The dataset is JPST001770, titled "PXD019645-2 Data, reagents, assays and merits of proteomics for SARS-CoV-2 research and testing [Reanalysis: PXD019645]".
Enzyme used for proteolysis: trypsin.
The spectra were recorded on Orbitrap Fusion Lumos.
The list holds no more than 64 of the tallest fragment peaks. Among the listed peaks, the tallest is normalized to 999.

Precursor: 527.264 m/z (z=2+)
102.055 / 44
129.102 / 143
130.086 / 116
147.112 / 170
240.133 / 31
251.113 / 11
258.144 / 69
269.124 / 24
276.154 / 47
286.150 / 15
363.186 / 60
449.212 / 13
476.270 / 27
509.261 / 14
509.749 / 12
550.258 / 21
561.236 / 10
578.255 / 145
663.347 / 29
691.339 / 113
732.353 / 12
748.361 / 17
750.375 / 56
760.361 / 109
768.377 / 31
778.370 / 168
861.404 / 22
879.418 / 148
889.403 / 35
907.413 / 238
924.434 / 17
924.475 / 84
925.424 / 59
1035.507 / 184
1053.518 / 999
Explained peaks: {"147.112": "y1 +K", "276.154": "y2 +E", "363.186": "y3 +S", "476.270": "y4 +L", "768.377": "y6 +YE", "924.475": "y7 +R", "286.150": "b2 +ER", "449.212": "b3 +Y", "578.255": "b4 +E", "691.339": "b5 +L", "778.370": "b6 +S", "907.413": "b7 +E", "129.102": "y1-H2O", "130.086": "y1-NH3", "258.144": "y2-H2O", "269.124": "b2-NH3", "760.361": "b6-H2O", "889.403": "b7-H2O", "102.055": "a1", "550.258": "a4", "663.347": "a5", "750.375": "a6", "879.418": "a7", "1053.518": "parent"}
Ranking:
  ERYELSEK, probability 0.99
Calculated monoisotopic mass: 1052.5138 Da | Explained intensity: 88% | Bond coverage: 7 of 7 | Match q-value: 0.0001